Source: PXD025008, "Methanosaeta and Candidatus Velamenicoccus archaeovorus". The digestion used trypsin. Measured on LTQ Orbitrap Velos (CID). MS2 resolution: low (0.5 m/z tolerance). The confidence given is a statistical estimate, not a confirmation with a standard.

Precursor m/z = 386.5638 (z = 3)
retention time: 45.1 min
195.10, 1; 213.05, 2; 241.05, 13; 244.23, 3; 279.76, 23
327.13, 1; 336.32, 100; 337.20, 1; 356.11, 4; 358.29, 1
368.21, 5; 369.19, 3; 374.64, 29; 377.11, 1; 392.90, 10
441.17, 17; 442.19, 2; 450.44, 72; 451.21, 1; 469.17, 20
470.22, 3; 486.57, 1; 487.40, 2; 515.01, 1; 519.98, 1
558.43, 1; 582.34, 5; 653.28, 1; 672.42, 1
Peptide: EEDILAIVKK
Reliability: confident, 99%
PTMs: none
Molecular formula: C52H92N12O17
Calculated monoisotopic mass: 1156.6703 Da
Precursor mass error: -0.7 ppm
Share of listed intensity explained: 85%
Bond coverage: 3 of 9
Order not shown by the fragments: D3-L5, A6-I7, V8-K10
Ion assignments:
374.64 y3
279.76 y5++
450.44 y8++
241.05 b2-H2O
356.11 b3-H2O
469.17 b4-H2O
582.34 b5-H2O
336.32 y6++ or b6++
392.90 y7++ or b7++
470.22 b4-H2O isotope